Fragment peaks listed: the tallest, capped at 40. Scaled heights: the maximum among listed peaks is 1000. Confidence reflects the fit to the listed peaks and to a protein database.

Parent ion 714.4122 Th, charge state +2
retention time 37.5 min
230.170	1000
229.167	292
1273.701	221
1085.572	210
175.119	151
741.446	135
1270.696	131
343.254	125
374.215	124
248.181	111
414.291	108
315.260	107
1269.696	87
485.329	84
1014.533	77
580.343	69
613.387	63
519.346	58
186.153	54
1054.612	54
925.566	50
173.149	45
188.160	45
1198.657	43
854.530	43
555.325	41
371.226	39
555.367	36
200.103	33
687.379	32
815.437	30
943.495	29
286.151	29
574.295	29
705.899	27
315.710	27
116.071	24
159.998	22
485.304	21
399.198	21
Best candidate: [+229.1629]-IAAQQLAEAQR - confident
Mods: a TMT 6/10/11-plex tag on the N-terminus; Molecular formula: C58[13C]4H107N18[15N]O19; Calculated monoisotopic mass: 1426.8095 Da; Precursor error: +0.2 ppm; Bonds covered: 9 of 10; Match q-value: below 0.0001; From protein: ATP synthase subunit b' (atpF2, Q31RF4); Protein positions: 105-115; Species: Synechococcus elongatus; Measured neutral mass: 1426.810 Da
Annotation:
  230.170 intact tag
  1085.572 y10
  175.119 y1
  741.446 b5
  343.254 b1
  374.215 y3
  414.291 b2
  315.260 a1
  485.329 b3
  1014.533 y9
  613.387 b4
  1054.612 b8
  925.566 b7
  854.530 b6
  687.379 y6
  815.437 y7
  943.495 y8
  286.151 y2-NH3
  574.295 y5
  705.899 parent-NH3 2+
  399.198 int. AAQQ

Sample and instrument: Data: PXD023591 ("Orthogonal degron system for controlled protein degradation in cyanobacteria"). Taxon: Synechococcus elongatus PCC 7942 = FACHB-805. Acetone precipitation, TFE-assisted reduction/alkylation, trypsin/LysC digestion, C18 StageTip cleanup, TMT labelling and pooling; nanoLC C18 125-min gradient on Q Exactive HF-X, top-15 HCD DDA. Experimental condition: strain: PCC 7942; method: TMT labelling, nanoLC-MS/MS Q Exactive HF-X, HCD DDA; mixed conditions: uninduced, 2 h induced, 4 h induced degron system (3 replicates each). The protease used was trypsin.